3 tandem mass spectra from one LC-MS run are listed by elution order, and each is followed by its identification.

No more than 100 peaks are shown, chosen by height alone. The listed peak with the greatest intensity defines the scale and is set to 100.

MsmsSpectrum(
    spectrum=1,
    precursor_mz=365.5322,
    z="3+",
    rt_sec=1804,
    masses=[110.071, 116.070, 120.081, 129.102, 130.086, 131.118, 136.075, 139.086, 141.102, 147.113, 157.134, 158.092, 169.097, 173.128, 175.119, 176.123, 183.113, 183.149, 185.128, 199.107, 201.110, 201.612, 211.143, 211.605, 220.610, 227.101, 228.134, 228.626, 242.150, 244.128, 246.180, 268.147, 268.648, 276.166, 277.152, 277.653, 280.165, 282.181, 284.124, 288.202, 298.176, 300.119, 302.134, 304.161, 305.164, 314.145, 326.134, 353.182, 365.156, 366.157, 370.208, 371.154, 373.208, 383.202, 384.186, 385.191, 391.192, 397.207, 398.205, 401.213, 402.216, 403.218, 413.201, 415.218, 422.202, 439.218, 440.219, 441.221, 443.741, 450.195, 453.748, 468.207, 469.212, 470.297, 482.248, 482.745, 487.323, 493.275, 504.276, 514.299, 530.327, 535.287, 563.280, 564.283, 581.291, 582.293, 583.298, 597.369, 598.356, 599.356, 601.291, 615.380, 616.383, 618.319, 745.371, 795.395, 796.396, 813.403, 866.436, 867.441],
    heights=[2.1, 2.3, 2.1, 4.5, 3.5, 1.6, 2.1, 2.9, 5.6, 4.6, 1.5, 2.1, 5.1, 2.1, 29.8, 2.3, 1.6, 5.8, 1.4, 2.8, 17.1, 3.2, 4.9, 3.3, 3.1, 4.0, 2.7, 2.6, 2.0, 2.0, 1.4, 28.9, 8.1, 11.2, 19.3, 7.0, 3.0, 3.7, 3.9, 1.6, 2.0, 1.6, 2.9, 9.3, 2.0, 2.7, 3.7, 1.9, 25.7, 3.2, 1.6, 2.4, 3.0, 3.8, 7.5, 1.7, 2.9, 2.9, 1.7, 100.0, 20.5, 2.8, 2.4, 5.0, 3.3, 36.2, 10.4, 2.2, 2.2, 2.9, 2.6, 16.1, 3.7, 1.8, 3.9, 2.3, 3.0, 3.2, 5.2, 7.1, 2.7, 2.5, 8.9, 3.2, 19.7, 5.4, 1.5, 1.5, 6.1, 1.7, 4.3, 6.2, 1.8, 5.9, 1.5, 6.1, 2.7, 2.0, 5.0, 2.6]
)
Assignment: LPADSPIPER (prob. 99%)
PTMs: none; Calculated mass: 1093.5768 Da; Share of listed intensity explained: 54%; Bonds covered: 7 of 9; From protein: Exostosin-2 (EXT2, Q93063); Species: Homo sapiens
Identified fragments:
ion	m/z
y(3)	401.213
y(1)	175.119
y(3) iso1	402.216
b(6)	581.291
y(3)++	201.110
int. PADSP	468.207
y(2)	304.161
b(6)-H2O	563.280
y(3)-NH3	384.186
y(4)	514.299
y(7)-H2O	795.395
a(2)	183.149
int. PA-CO	141.102
b(6) iso1	582.293
int. PA	169.097
y(8)-H2O	866.436
b(2)	211.143
int. PE	227.101
y(9)-H2O++	482.248
int. PAD	284.124
y(3)-H2O	383.202
b(3)	282.181
int. PADSP iso1	469.212
y(3)++ iso1	201.612
b(6)-H2O iso1	564.283
int. SPI-H2O	280.165
b(4)	397.207
y(3) iso2	403.218
int. PE-CO	199.107
y(7)-H2O iso1	796.396
y(8)-H2O iso1	867.441
int. PADS	371.154
int. DSPI	413.201
y(1) iso1	176.123
y(1)-NH3	158.092
int. SPI	298.176
y(7)	813.403
y(2) iso1	305.164
y(3)-NH3 iso1	385.191
y(7)-H2O++	398.205
int. DSP	300.119
b(6) iso2	583.298

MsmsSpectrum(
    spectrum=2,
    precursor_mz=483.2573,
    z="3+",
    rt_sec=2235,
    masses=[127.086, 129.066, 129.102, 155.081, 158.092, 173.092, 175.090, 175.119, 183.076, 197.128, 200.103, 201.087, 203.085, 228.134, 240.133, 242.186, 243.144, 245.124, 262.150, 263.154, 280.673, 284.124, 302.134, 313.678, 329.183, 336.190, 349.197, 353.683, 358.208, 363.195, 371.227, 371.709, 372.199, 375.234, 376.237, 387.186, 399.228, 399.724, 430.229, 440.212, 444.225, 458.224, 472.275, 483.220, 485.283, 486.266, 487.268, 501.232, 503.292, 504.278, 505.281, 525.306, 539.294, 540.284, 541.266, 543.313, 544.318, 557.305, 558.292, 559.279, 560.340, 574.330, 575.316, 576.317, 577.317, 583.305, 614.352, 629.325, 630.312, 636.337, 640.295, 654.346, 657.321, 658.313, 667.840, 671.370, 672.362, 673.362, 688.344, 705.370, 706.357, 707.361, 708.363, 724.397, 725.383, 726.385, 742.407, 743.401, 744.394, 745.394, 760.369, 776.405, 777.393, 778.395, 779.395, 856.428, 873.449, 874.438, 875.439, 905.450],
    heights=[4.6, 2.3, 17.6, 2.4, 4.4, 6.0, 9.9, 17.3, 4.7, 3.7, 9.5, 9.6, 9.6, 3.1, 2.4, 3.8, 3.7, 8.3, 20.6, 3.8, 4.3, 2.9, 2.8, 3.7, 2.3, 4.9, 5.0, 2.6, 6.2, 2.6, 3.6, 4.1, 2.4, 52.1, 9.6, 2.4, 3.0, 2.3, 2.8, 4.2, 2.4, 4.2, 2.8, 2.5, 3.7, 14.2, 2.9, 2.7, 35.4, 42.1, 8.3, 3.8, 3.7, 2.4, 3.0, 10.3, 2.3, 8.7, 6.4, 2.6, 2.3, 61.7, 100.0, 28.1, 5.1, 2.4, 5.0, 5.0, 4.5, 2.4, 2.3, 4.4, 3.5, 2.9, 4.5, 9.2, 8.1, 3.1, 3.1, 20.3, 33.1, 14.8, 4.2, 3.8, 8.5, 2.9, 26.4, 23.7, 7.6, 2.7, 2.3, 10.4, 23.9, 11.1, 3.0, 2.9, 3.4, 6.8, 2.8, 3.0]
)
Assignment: IKETAQAMAQ[+0.9840]LSR (prob. 99%)
PTMs: deamidation on Q10; Calculated mass: 1446.7501 Da; Share of listed intensity explained: 66%; Bonds covered: 12 of 12; From protein: Exostosin-2 (EXT2, Q93063); Species: Homo sapiens
Identified fragments:
ion	m/z
y(5)	575.316
y(3)	375.234
y(4)	504.278
y(6)	706.357
y(5) iso1	576.317
b(7)	742.407
y(7)	777.393
y(2)	262.150
y(1)	175.119
y(6) iso1	707.361
y(4)-H2O	486.266
y(7) iso1	778.395
b(5)	543.313
int. AM-CO	175.090
int. AM	203.085
y(3) iso1	376.237
int. AQ[+0.9840]	201.087
int. AQ	200.103
b(6)	671.370
y(5)-H2O	557.305
b(7)-NH3	725.383
y(4) iso1	505.281
y(2)-NH3	245.124
y(5)-NH3	558.292
y(3)-NH3	358.208
int. TA	173.092
y(5) iso2	577.317
b(6)++	336.190
y(12)++	667.840
y(1)-NH3	158.092
b(6)-NH3	654.346
y(6) iso2	708.363
b(7)++	371.709
b(7)-H2O	724.397
y(2) iso1	263.154
b(2)	242.186
b(5)-H2O	525.306
b(3)	371.227
b(8)	873.449
y(6)-H2O	688.344
y(8)	905.450
y(7) iso2	779.395
b(8)-NH3	856.428
y(4)-H2O iso1	487.268
b(7)-NH3 iso1	726.385
int. ETA-H2O	284.124
b(4)	472.275
int. ETA	302.134
int. KETA	430.229
b(7)-NH3++	363.195
y(6)++	353.683
y(8)-H2O++	444.225
int. TA-H2O	155.081
b(5) iso1	544.318
y(7)-NH3	760.369

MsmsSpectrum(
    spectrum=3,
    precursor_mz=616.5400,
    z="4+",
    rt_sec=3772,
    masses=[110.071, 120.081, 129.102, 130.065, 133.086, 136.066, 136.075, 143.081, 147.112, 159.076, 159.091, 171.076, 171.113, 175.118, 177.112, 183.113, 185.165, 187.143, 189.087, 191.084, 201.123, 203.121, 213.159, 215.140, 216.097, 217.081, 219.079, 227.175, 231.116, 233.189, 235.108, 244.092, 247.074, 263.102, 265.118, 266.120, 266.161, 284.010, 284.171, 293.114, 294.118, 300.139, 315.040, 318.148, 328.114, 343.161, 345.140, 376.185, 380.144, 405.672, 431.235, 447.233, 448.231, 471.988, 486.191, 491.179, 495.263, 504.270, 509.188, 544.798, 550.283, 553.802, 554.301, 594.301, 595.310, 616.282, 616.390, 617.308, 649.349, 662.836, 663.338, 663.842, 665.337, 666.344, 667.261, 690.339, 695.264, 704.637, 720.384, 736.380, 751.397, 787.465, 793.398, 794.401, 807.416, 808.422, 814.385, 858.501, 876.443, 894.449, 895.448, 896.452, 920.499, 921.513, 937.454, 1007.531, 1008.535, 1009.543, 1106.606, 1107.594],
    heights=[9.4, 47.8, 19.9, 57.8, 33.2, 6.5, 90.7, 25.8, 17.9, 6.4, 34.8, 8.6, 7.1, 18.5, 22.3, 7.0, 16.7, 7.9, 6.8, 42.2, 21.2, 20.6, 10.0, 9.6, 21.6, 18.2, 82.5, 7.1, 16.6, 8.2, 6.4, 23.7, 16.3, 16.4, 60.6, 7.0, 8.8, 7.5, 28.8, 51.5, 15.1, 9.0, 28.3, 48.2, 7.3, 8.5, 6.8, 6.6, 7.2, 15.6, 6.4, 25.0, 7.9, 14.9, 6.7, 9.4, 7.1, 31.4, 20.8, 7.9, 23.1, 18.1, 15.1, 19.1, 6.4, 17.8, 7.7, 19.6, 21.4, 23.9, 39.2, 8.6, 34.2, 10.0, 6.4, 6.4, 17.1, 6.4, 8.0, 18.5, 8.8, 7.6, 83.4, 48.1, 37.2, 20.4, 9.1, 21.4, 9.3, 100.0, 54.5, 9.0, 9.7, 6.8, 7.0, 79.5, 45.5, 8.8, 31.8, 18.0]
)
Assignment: YESEWTNEVSMVLTGAAFYHK via the M+1 peak (prob. 90%)
PTMs: none; Calculated mass: 2461.1260 Da; Share of listed intensity explained: 72%; Bonds covered: 15 of 20; From protein: Exostosin-2 (EXT2, Q93063); Species: Homo sapiens
Identified fragments:
ion	m/z
y(8)	894.449
immonium Y	136.075
y(7)	793.398
int. SM	219.079
y(9)	1007.531
a(2)	265.118
y(8) iso1	895.448
b(2)	293.114
int. VSM	318.148
y(7) iso1	794.401
immonium F	120.081
y(9) iso1	1008.535
int. SM-CO	191.084
y(12)++ iso1	663.338
immonium W	159.091
y(5)	665.337
y(10)	1106.606
y(9)++	504.270
y(2)	284.171
int. AA	143.081
y(3)	447.233
y(12)++	662.836
int. NE	244.092
int. TN	216.097
b(4)	509.188
int. MV-CO	203.121
y(1)-H2O	129.102
y(4)	594.301
y(6)	736.380
int. ES	217.081
y(10)++	553.802
y(1)	147.112
b(5)	695.264
int. VL-CO	185.165
int. MV	231.116
b(2) iso1	294.118
y(10)++ iso1	554.301
int. VL	213.159
y(5) iso1	666.344
int. LT	215.140
immonium H	110.071
b(4)-H2O	491.179
y(8)-H2O	876.443
y(8) iso2	896.452
int. VSM-H2O	300.139
y(9) iso2	1009.543
y(2)-H2O	266.161
y(12)++ iso2	663.842
int. NEV	343.161
y(10)-H2O++	544.798
int. LT-CO	187.143
b(3)	380.144
y(9)-H2O++	495.263
a(2) iso1	266.120
int. ES-CO	189.087
int. TNE	345.140
int. TG	159.076

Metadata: Organism of origin: Homo sapiens. Proteins were proteolysed with trypsin. Fragmentation was done with HCD.